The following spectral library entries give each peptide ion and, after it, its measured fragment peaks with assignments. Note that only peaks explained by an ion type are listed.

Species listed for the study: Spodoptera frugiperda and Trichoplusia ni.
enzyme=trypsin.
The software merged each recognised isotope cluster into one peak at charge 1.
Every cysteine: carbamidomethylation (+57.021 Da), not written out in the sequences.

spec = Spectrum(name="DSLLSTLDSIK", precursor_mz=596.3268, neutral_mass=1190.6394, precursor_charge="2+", peak_list=[
    (129.103, 14, "y1-18"),
    (130.086, 12, "y1-17"),
    (147.113, 22, "y1"),
    (173.129, 11, "internal SL-28"),
    (175.071, 23, "a2"),
    (185.056, 12, "b2-18"),
    (187.144, 3, "internal TL-28"),
    (189.087, 5, "internal ST"),
    (199.181, 27, "internal LL-28"),
    (201.124, 10, "internal SL"),
    (203.066, 33, "b2"),
    (215.139, 5, "internal TL"),
    (227.176, 12, "internal LL"),
    (229.118, 3, "internal LD"),
    (260.197, 10, "y2"),
    (284.160, 11, "internal LST-18"),
    (288.155, 7, "a3"),
    (298.140, 100, "b3-18"),
    (302.172, 3, "internal LST"),
    (316.150, 33, "b3"),
    (330.166, 5, "internal TLD"),
    (347.229, 27, "y3"),
    (411.225, 3, "b4-18"),
    (417.199, 10, "internal STLD"),
    (429.235, 3, "b4"),
    (444.248, 3, "y4-18"),
    (462.256, 19, "y4"),
    (575.340, 13, "y5"),
    (599.303, 9, "b6-18"),
    (617.310, 4, "b6"),
    (676.388, 20, "y6"),
    (745.407, 9, "y7-18"),
    (763.419, 100, "y7"),
    (858.494, 8, "y8-18"),
    (876.504, 57, "y8"),
    (989.588, 6, "y9")
])
Estimated confidence: near certain, 99%

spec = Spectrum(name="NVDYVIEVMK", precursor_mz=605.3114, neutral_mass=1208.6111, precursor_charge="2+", peak_list=[
    (129.102, 15, "y1-18"),
    (130.087, 10, "y1-17"),
    (136.076, 16, "imm Y"),
    (147.113, 20, "y1"),
    (185.165, 4, "internal VI-28"),
    (186.124, 100, "a2"),
    (197.092, 5, "b2-17"),
    (201.124, 5, "internal EV-28"),
    (213.160, 5, "internal VI"),
    (214.119, 20, "b2"),
    (215.139, 22, "internal IE-28"),
    (229.118, 4, "internal EV"),
    (235.144, 3, "internal YV-28"),
    (243.134, 32, "internal IE"),
    (251.102, 7, "internal DY-28"),
    (263.139, 5, "internal YV"),
    (278.154, 15, "y2"),
    (279.098, 17, "internal DY"),
    (312.119, 3, "b3-17"),
    (329.146, 9, "b3"),
    (342.203, 15, "internal VIE"),
    (377.222, 13, "y3"),
    (378.166, 25, "internal VDY"),
    (491.251, 8, "internal DYVI"),
    (506.267, 12, "y4"),
    (619.349, 10, "y5"),
    (718.419, 5, "y6"),
    (881.485, 6, "y7"),
    (996.506, 14, "y8")
])
Estimated confidence: near certain, 99%

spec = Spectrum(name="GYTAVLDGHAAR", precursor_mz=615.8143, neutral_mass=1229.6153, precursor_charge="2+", peak_list=[
    (110.072, 22, "imm H"),
    (136.076, 27, "imm Y"),
    (143.118, 8, "internal AV-28"),
    (145.097, 9, "internal TA-28"),
    (155.082, 17, "internal TA-18"),
    (171.113, 6, "internal AV"),
    (173.092, 21, "internal TA"),
    (175.119, 44, "y1"),
    (193.097, 54, "a2"),
    (221.092, 28, "b2"),
    (246.156, 6, "y2"),
    (265.121, 5, "internal YT"),
    (272.160, 9, "internal TAV"),
    (304.129, 59, "b3-18"),
    (317.193, 7, "y3"),
    (322.140, 32, "b3"),
    (375.166, 40, "b4-18"),
    (393.177, 13, "b4"),
    (454.253, 6, "y4"),
    (511.274, 85, "y5"),
    (609.275, 10, "y6-17"),
    (626.301, 88, "y6"),
    (721.374, 6, "y7-18"),
    (722.360, 7, "y7-17"),
    (739.385, 100, "y7"),
    (838.453, 37, "y8"),
    (909.490, 20, "y9"),
    (1010.539, 10, "y10")
])
Estimated confidence: near certain, 99%